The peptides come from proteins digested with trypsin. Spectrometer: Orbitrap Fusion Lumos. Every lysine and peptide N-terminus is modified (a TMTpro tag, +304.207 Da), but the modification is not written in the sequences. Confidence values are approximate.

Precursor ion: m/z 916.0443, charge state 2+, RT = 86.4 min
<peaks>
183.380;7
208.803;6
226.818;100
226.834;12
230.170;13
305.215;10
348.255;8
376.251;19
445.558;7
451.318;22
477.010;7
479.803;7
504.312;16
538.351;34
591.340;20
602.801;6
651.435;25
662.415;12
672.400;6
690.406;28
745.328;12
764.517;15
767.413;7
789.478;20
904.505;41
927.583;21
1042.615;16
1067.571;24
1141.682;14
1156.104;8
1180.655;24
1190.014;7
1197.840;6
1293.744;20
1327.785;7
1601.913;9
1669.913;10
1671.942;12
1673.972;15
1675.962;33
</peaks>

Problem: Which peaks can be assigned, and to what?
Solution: y1 +K at 451.318 | y2 +S at 538.351 | y3 +I at 651.435 | y4 +L at 764.517 | y5 +Y at 927.583 | y6 +D at 1042.615 | y7 +V at 1141.682 | y9 +SV at 1327.785 | b1 +A at 376.251 | b2 +Q at 504.312 | b3 +S at 591.340 | b4 +V at 690.406 | b5 +V at 789.478 | b6 +D at 904.505 | b7 +Y at 1067.571 | b8 +L at 1180.655 | b9 +I at 1293.744 | b4-18 at 672.400 | a1 at 348.255 | a4 at 662.415 | tag ion at 305.215

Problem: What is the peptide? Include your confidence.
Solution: AQSVVDYLISK (secure)